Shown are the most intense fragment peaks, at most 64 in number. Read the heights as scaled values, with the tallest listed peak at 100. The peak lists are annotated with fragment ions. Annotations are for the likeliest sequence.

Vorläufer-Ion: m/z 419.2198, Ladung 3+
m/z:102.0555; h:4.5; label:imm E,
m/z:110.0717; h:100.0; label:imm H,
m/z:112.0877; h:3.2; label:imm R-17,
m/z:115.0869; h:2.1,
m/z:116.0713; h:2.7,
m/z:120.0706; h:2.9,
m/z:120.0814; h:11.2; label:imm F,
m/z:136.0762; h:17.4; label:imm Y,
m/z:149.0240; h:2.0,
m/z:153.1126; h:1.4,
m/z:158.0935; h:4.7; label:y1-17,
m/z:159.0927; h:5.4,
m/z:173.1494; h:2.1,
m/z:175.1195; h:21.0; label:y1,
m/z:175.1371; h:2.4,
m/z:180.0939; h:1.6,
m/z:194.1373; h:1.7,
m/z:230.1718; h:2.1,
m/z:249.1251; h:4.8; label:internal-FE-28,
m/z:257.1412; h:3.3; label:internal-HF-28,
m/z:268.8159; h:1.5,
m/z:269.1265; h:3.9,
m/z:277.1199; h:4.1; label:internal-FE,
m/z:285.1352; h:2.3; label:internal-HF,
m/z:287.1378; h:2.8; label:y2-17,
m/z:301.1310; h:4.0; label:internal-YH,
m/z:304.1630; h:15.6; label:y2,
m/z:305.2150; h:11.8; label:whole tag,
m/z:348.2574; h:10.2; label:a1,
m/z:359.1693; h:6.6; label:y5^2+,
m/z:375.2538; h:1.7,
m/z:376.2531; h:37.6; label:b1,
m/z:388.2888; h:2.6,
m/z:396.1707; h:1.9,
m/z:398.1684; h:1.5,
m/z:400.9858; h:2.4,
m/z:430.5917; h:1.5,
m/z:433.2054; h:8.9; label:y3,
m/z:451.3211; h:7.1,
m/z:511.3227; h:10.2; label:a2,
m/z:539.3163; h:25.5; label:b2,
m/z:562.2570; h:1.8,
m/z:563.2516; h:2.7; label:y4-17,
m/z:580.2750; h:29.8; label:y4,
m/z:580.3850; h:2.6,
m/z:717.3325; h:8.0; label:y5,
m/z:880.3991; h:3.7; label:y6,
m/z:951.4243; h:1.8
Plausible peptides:
  [TMTpro]-AYHFEER, confident, 99%
Modifications: a TMTpro tag on the N-terminus | Share of listed intensity explained: 86% | Backbone bonds with an ion: 6 of 6 | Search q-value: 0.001 | Observed mass: 1254.638 Da | Residues whose order the peaks leave open: none

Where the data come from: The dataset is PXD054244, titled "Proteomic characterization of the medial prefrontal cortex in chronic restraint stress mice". Organism of origin: Mus musculus. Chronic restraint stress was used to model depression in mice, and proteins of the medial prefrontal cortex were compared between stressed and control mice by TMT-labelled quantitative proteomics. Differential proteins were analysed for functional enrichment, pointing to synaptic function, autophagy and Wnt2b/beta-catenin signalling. Sample details: material: medial prefrontal cortex. Enzymatic digestion was performed using trypsin. MS used: Orbitrap Fusion Lumos.